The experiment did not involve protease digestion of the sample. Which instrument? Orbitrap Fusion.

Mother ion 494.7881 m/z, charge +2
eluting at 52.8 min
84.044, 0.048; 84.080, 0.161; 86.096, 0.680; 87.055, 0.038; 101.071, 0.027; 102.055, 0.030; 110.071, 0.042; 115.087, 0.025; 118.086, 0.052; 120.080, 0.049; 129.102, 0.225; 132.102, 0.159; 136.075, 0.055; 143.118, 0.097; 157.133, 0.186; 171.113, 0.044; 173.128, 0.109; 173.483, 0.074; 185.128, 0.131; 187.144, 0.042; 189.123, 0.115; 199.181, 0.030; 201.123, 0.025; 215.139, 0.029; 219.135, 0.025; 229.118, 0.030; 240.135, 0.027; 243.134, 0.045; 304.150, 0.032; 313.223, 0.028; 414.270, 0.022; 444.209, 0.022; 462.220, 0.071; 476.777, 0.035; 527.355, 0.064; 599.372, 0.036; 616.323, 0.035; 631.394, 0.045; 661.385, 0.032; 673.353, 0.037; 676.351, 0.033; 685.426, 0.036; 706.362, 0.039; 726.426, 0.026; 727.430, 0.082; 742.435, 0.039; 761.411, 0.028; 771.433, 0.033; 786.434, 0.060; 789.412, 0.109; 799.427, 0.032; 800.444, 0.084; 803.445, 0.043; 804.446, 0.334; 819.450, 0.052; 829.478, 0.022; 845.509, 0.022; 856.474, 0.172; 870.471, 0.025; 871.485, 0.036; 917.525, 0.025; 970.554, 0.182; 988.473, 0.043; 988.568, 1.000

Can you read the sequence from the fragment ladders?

For the precursor at m/z 494.7881 in charge state 2+, the neutral mass is 987.562 Da.

y-ion series, C-terminus onward, starting at 19.018 (water plus a proton):
y1 132.102: +113.084 = L/I
y2 189.123: +57.021 = G
y3 304.150: +115.027 = D
y5 462.220: +158.070 = a gap that could be A + S, or G + T
y7 676.351: +214.131 = a gap that could be L/I + T
y8 804.446: +128.095 = K
y9 917.525: +113.079 = L/I
From the last y ion up to MH+: 71.04 = A

b ions, from the N-terminus, starting at a proton (1.007):
b2 185.128: +184.121 = a gap that could be A + L/I
b3 313.223: +128.095 = K
b4 414.270: +101.047 = T
b5 527.355: +113.085 = L/I
b7 685.426: +158.071 = a gap that could be A + S, or G + T
b8 800.444: +115.018 = D
Interval from the last b ion to the full peptide (MH+ less H2O): 170.11 = a gap that could be A + V, or G + L/I

Combined: ALKTL[gap 158.071]DGL. These steps give only the mass of each gap. L is written for L/I.

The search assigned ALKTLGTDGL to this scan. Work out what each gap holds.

Gap 158.071 -> GT (158.069)
Whole peptide: calculated 987.560 Da, measured 987.562.

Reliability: 0.99
Peaks accounted for:
132.102	y1
189.123	y2
304.150	y3
462.220	y5
676.351	y7
804.446	y8
917.525	y9
185.128	b2
313.223	b3
414.270	b4
527.355	b5
685.426	b7
800.444	b8
171.113	y2-H2O
444.209	y5-H2O
786.434	y8-H2O
157.133	a2
988.568	prec
84.080	imm. K-NH3
86.096	imm. L/I